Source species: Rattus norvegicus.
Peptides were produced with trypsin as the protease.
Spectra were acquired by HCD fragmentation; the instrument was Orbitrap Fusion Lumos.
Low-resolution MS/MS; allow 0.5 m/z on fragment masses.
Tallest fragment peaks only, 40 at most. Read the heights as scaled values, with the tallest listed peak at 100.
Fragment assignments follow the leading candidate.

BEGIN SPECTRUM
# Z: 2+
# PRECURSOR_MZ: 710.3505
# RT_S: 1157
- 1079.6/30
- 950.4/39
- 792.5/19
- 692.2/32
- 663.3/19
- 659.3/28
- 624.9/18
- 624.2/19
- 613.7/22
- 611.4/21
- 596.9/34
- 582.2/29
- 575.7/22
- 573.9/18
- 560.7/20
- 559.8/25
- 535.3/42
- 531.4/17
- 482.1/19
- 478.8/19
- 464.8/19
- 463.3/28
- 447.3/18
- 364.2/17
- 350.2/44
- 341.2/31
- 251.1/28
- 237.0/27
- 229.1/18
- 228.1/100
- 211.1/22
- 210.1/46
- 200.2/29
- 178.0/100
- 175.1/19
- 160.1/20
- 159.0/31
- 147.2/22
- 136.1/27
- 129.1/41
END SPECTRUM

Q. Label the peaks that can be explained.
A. y1-H2O+ = 129.1 | y1+ = 147.2 | a2+ = 200.2 | b2-H2O+ = 210.1 | b2+ = 228.1 | b3+ = 341.2 | y3+ = 364.2 | y8++ = 447.3 | y10-H2O++ = 531.4 | y5+ = 535.3 | y11++ = 596.9 | b6-NH3+ = 611.4 | y6+ = 663.3 | y7+ = 792.5 | y9+ = 950.4 | y10+ = 1079.6

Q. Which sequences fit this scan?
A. LNIEGTEKGNC[Carbamidomethyl]GK (secure, 99%)

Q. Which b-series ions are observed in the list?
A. b2 and b3.

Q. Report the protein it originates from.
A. ADAM metallopeptidase domain 22 (Adam22, A0A8I5Y6E8), residues 570 to 582; it is shared, with other genes numbering 2.

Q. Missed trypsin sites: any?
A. After K8; 1 in total.